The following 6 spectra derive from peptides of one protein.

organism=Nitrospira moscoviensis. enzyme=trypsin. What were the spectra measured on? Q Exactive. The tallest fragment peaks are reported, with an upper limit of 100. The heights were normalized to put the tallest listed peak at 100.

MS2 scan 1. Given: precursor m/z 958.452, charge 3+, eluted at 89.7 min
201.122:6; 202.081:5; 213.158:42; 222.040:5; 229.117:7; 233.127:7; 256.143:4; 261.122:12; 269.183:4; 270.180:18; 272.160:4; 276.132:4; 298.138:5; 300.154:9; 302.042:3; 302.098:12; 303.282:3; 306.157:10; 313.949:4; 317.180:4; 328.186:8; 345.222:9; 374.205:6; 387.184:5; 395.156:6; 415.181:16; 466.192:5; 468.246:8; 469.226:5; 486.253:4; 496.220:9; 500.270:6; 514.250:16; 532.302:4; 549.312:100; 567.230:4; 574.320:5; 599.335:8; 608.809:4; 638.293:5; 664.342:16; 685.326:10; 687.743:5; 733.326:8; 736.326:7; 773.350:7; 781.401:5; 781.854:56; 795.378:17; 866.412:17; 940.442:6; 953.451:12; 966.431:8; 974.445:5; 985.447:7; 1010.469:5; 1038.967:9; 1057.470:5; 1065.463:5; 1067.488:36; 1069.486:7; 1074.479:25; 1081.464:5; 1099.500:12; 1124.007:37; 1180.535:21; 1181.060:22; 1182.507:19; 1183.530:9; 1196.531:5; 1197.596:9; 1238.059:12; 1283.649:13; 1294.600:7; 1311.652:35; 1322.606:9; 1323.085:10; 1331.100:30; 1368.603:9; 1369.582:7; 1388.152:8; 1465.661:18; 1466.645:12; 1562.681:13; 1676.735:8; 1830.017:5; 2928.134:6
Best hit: VLGEDIVAERDNPPWDNSAMDGFAVR, probability 99%
Fragment annotation: 201.122 [internal-DI-CO], 202.081 [internal-NS], 213.158 [b2], 229.117 [internal-DI], 270.180 [b3], 276.132 [internal-GFA], 300.154 [internal-LGE], 302.098 [internal-GED], 328.186 [internal-DIV], 345.222 [y3], 415.181 [internal-LGED], 486.253 [a5], 496.220 [internal-PPWD], 514.250 [b5], 549.312 [y5], 664.342 [y6], 733.326 [y13^2], 773.350 [y14-NH3^2], 781.854 [y14^2], 795.378 [y7], 866.412 [y8], 953.451 [y9], 974.445 [y17^2], 1038.967 [y18^2], 1065.463 [y19-H2O^2], 1067.488 [y10], 1074.479 [y19^2], 1124.007 [y20^2], 1180.535 [y21^2], 1182.507 [y11], 1197.596 [b11], 1238.059 [y22^2], 1283.649 [a12], 1311.652 [b12], 1322.606 [y24-NH3^2], 1331.100 [y24^2], 1368.603 [y12], 1465.661 [y13], 1562.681 [y14], 1676.735 [y15]

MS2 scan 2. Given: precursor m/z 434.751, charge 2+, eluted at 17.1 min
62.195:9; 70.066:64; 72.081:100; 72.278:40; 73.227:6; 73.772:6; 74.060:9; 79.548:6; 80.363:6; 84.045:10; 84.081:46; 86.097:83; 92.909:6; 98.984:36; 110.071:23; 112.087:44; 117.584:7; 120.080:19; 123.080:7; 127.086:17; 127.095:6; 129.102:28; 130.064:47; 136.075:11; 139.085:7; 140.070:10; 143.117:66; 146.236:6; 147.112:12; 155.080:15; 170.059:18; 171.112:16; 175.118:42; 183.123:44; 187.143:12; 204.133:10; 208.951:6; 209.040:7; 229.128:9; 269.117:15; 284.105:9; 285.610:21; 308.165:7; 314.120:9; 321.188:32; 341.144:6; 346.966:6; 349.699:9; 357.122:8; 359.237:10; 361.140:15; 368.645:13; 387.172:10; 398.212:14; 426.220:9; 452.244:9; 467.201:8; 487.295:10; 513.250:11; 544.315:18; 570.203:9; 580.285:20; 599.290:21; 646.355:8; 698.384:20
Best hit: AVGPGQAIR, probability 99%
Fragment annotation: 70.066 [Imm-P], 72.081 [Imm-V], 84.045 [Imm-Q-NH3], 86.097 [Imm-L/I], 112.087 [Imm-R-NH3], 143.117 [a2], 171.112 [b2], 175.118 [y1], 321.188 [y6^2], 349.699 [y7^2], 359.237 [y3], 487.295 [y4], 544.315 [y5], 698.384 [y7]

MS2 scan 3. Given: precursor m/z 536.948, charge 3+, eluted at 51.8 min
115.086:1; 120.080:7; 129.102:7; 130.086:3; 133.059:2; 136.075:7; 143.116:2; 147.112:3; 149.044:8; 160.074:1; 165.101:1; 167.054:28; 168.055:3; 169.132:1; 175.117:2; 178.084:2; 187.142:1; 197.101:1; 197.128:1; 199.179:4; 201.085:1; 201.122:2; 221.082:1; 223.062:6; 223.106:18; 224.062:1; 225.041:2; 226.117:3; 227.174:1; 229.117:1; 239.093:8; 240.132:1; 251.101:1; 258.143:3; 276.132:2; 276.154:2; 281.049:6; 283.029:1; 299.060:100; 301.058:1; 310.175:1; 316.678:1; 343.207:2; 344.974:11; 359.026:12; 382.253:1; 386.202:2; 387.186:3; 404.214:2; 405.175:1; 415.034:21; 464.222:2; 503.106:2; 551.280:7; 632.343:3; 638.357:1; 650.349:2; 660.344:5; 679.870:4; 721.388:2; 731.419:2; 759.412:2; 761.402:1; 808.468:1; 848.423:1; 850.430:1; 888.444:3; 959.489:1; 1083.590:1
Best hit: SYGRPVVEAVFQEK, probability 99%
Fragment annotation: 120.080 [Imm-F], 129.102 [y1-H2O], 130.086 [y1-NH3], 136.075 [Imm-Y], 147.112 [y1], 223.106 [a2], 251.101 [b2], 258.143 [y2-H2O], 276.154 [y2], 386.202 [y3-H2O], 387.186 [y3-NH3], 404.214 [y3], 405.175 [internal-FQE], 464.222 [b4], 551.280 [y4], 632.343 [y5-H2O], 650.349 [y5], 660.344 [b6], 679.870 [y12^2], 721.388 [y6], 731.419 [a7], 759.412 [b7], 761.402 [y13^2], 850.430 [y7], 888.444 [b8], 959.489 [b9]

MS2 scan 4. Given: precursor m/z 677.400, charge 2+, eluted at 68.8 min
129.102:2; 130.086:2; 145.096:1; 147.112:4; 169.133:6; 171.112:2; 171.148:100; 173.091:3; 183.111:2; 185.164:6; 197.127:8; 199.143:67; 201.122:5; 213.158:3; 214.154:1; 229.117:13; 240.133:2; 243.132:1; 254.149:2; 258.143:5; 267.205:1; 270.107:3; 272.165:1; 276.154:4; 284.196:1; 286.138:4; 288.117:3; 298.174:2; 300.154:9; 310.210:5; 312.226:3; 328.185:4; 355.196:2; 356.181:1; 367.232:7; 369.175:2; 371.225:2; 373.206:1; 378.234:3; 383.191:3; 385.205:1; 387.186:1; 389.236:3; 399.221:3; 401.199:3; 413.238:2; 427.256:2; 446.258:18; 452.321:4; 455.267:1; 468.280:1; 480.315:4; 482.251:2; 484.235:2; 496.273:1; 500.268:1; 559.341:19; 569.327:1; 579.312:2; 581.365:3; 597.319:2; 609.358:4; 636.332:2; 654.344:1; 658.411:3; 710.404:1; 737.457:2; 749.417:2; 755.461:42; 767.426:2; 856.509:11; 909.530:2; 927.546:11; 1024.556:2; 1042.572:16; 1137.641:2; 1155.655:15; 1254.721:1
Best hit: VVLDATPVLGLEK, probability 99%
Fragment annotation: 129.102 [y1-H2O], 130.086 [y1-NH3], 145.096 [internal-AT-CO], 147.112 [y1], 169.133 [internal-PV-CO], 171.112 [internal-LG], 171.148 [a2], 173.091 [internal-AT], 185.164 [internal-VL-CO], 197.127 [internal-PV], 199.143 [b2], 201.122 [internal-LD-CO], 213.158 [internal-VL], 229.117 [internal-LD], 243.132 [internal-LE], 258.143 [y2-H2O], 270.107 [internal-DAT-H2O], 276.154 [y2], 284.196 [internal-LGL], 288.117 [internal-DAT], 298.174 [internal-TPV], 300.154 [internal-LDA], 310.210 [internal-PVL], 312.226 [b3], 328.185 [internal-VLD], 367.232 [internal-PVLG], 371.225 [y3-H2O], 378.234 [y7^2], 389.236 [y3], 399.221 [internal-VLDA], 401.199 [internal-LDAT], 413.238 [internal-LGLE], 427.256 [b4], 446.258 [y4], 455.267 [y9-H2O^2], 480.315 [internal-PVLGL], 559.341 [y5], 569.327 [y11-H2O^2], 609.358 [internal-PVLGLE], 658.411 [y6], 737.457 [y7-H2O], 755.461 [y7], 856.509 [y8], 909.530 [y9-H2O], 927.546 [y9], 1024.556 [y10-H2O], 1042.572 [y10], 1137.641 [y11-H2O], 1155.655 [y11], 1254.721 [y12]

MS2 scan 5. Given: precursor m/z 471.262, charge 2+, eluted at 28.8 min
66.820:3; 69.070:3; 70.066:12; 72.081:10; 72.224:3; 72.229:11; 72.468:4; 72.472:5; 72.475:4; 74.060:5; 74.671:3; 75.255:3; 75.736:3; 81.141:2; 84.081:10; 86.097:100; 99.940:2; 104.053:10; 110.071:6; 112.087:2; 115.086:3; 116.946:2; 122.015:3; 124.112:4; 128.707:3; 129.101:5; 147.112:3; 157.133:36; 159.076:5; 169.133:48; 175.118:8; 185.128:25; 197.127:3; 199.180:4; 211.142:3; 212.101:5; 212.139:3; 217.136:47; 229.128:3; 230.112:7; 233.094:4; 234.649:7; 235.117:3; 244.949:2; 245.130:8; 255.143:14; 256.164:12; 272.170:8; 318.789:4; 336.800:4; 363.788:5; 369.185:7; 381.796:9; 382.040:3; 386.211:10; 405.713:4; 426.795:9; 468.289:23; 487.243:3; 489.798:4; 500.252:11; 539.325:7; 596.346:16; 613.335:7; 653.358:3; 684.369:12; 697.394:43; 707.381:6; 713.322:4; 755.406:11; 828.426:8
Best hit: IMTGAPVPR, probability 99%
Fragment annotation: 70.066 [Imm-P], 72.081 [Imm-V], 74.060 [Imm-T], 86.097 [Imm-L/I], 104.053 [Imm-M], 112.087 [Imm-R-NH3], 159.076 [internal-TG], 169.133 [internal-PV-CO], 175.118 [y1], 197.127 [internal-PV], 212.101 [internal-TGA-H2O], 217.136 [a2], 230.112 [internal-TGA], 233.094 [internal-MT], 234.649 [y4^2], 245.130 [b2], 255.143 [y2-NH3], 272.170 [y2], 405.713 [y8-H2O^2], 468.289 [y4], 539.325 [y5], 596.346 [y6], 697.394 [y7], 828.426 [y8]
Probably co-isolated: ALAALNPGGR/2 at m/z 470.27, with 185.128 [b2], 256.164 [b3], 386.211 [y4], 500.252 [y5], 613.335 [y6], 684.369 [y7], 755.406 [y8]

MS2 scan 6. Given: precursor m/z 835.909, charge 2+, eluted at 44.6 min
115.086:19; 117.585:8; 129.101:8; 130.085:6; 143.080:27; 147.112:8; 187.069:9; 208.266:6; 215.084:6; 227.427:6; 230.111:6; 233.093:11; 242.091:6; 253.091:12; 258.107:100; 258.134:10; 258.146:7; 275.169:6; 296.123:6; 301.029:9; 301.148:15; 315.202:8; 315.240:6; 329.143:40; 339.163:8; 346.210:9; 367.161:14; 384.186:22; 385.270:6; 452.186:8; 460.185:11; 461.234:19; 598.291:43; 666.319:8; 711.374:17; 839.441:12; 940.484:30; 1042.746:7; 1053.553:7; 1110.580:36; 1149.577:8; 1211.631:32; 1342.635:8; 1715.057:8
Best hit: AADAMTGLTQLHDAQK, probability 99%
Fragment annotation: 115.086 [a2], 129.101 [y1-H2O], 130.085 [y1-NH3], 143.080 [b2], 147.112 [y1], 187.069 [internal-AD], 215.084 [internal-MT-H2O], 230.111 [a3], 233.093 [internal-MT], 253.091 [internal-HD], 258.107 [b3], 258.146 [y2-NH3], 275.169 [y2], 301.148 [a4], 329.143 [b4], 346.210 [y3], 452.186 [internal-HDAQ], 460.185 [b5], 461.234 [y4], 598.291 [y5], 711.374 [y6], 839.441 [y7], 940.484 [y8], 1053.553 [y9], 1110.580 [y10], 1211.631 [y11]

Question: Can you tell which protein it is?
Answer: Molybdopterin molybdenumtransferase (moeA, A0A0K2GGH8).

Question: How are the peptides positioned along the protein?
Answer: AADAMTGLTQLHDAQK (3-18), VVLDATPVLGLEK (19-31), VLGEDIVAERDNPPWDNSAMDGFAVR (41-66), AVGPGQAIR (97-105), IMTGAPVPR (106-114), SYGRPVVEAVFQEK (332-345).

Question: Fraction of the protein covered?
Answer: In residues: 87 of 432, or 20%.